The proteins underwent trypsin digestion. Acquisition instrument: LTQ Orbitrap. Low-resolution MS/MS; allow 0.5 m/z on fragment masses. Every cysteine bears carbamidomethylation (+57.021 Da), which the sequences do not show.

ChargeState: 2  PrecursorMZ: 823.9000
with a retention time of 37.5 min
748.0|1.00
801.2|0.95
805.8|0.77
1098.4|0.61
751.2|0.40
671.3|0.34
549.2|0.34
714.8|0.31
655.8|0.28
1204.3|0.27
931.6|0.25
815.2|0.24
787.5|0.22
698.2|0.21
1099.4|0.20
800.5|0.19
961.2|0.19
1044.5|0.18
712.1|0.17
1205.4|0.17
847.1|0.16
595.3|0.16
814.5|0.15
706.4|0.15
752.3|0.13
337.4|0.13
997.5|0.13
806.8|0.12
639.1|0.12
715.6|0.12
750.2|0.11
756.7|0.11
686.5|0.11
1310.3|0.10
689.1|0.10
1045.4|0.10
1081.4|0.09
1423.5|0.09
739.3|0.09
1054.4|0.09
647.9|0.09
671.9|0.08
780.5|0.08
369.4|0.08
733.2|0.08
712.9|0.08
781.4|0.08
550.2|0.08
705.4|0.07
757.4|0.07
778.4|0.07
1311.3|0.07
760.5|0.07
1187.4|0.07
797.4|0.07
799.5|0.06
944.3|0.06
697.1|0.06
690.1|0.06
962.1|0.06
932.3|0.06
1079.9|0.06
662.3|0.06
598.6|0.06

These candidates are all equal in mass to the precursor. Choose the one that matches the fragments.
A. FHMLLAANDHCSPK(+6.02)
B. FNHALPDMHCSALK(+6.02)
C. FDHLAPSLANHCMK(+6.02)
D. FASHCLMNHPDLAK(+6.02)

Final answer: D, FASHCLMNHPDLAK(+6.02). Matched b and y ions per candidate: 6 for A, 5 for B, 2 for C and 19 for D.

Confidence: 99%
Fragment ions: y3 (337.4) | y5 (549.2) | y5 13C (550.2) | b11 2+ (655.8) | y11-H2O 2+ (662.3) | y11 2+ (671.3) | y6 (686.5) | b6-H2O (698.2) | y12 2+ (714.8) | b13 2+ (748.0) | y13 2+ (750.2) | y7 (800.5) | b7 (847.1) | y8 (931.6) | b8-NH3 (944.3) | b8 (961.2) | b8 13C (962.1) | y9 (1044.5) | y9 13C (1045.4) | b9-NH3 (1081.4) | b9 (1098.4) | b9 13C (1099.4) | y10-NH3 (1187.4) | y10 (1204.3) | y10 13C (1205.4) | b11 (1310.3) | b11 13C (1311.3) | b12 (1423.5)